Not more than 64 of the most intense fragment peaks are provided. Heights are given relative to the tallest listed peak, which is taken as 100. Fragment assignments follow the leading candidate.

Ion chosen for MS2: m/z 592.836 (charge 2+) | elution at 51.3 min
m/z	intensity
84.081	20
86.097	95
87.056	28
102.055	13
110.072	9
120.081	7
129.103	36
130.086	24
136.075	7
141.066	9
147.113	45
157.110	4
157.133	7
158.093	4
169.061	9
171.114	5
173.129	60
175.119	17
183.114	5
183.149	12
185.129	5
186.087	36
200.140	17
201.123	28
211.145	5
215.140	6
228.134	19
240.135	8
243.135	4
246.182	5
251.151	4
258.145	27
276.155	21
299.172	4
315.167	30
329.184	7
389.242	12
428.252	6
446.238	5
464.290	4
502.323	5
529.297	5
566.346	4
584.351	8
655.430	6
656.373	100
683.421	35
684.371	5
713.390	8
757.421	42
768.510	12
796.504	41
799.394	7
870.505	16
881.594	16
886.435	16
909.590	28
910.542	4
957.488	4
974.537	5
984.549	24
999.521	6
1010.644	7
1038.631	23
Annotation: 175.119 = y1, 446.238 = y4, 656.373 = y6, 757.421 = y7, 870.505 = y8, 984.549 = y9, 201.123 = b2, 315.167 = b3, 428.252 = b4, 529.297 = b5, 157.110 = y1-H2O, 158.093 = y1-NH3, 183.114 = b2-H2O, 173.129 = a2, 329.184 = int. NLT, 86.097 = Imm-L/I, 87.056 = Imm-N, 102.055 = Imm-E
Call: SLNLTPIAAER
Chance of being right: 99%
Calculated monoisotopic mass: 1183.6561 Da
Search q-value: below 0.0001
Observed mass: 1183.657 Da
Residues the ladder does not order: S1-L2, P6-I7, A8-E10
Likely co-fragmented peptide: RGVGLTVLLEK, 2+, precursor 592.87. Ions: 147.113 = y1, 276.155 = y2, 389.242 = y3, 502.323 = y4, 584.351 = b6, 683.421 = b7, 796.504 = b8, 909.590 = b9, 1038.631 = b10

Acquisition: The specimen is from Microbacterium sp. Sample details: strain: HG3. The sample was digested using trypsin. MS used: Q Exactive HF.